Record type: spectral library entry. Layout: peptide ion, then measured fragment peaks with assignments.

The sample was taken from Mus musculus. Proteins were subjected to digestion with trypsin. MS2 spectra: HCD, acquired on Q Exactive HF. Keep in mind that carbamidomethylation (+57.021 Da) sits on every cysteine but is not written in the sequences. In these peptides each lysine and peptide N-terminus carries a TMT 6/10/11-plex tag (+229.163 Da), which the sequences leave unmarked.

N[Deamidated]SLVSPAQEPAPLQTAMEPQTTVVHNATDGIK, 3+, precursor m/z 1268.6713
169.097,19 int PA;
183.149,34 int PL-28;
211.144,18 int PL;
226.119,37 int PQ;
228.171,15;
230.114,13 int QT;
230.170,35 whole tag;
252.109,12 int HN;
297.156,23 int PAQ;
301.427,24;
309.155,12 int PQT-18;
327.166,19 int PQT;
339.202,50 int PLQ;
345.197,24 b1;
376.275,44 y1;
410.203,16;
422.240,18;
426.198,19 int PAQE;
432.229,33 b2;
440.251,12 int PLQT;
509.271,12;
517.318,26 a3;
545.313,75 b3;
546.381,100 y3;
616.387,16 a4;
644.382,95 b4;
661.409,15 y4;
713.404,21 b5-18;
731.414,95 b5;
762.456,17 y5;
833.495,22 y6;
899.504,18 b7;
947.537,24 y7;
1027.563,29 b8;
1084.595,25 y8;
1156.605,45 b9;
1183.660,14 y9;
1184.670,15 y9 isotope;
1324.694,15 b11;
1325.699,18 b11 isotope
Assignment confidence: high

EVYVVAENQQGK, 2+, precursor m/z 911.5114
173.150,8;
175.119,5;
188.160,8;
229.167,4;
230.170,100 whole tag;
230.176,6;
242.114,4;
248.181,51;
248.187,4;
263.139,5 int VY;
301.422,16;
301.432,8;
331.218,26 a1;
354.166,5;
359.212,77 b1;
376.275,15 y1;
430.286,26 a2;
433.296,28 y2;
455.214,4;
458.281,54 b2;
507.268,4;
561.357,14 y3;
593.349,20 a3;
621.345,65 b3;
661.331,12;
672.388,4 y4-17;
689.415,4 y4;
692.419,9 a4;
701.361,9;
720.414,54 b4;
724.704,7;
747.415,4;
803.458,14 y5;
819.483,24 b5;
847.431,35;
890.517,11 b6;
932.499,10 y6;
1003.537,14 y7;
1102.604,9 y8;
1201.675,4 y9
Assignment confidence: high

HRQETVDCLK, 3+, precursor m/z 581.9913
133.043,10 imm. C(cam);
155.118,7;
159.133,8;
173.150,7;
180.077,8;
188.160,11;
213.463,26;
213.469,10;
218.150,14;
230.171,100 whole tag;
230.177,12;
246.127,11;
248.181,55;
276.065,9 int DC;
301.422,10;
317.685,14 b3-17^2;
323.909,9;
350.194,9;
366.245,8;
367.229,28 b1;
376.275,72 y1;
376.722,13;
382.207,9 b4-17^2;
390.720,8 b4^2;
481.309,7;
489.360,26 y2;
492.818,8;
506.304,19 b2-17;
548.292,27 b7^2;
614.308,8;
634.363,9 b3-17;
649.391,46 y3;
763.407,10 b4-17;
764.418,31 y4;
795.426,7;
863.484,9 y5;
938.451,11;
964.533,8 y6;
1095.574,15 b7;
1429.700,8
Assignment confidence: high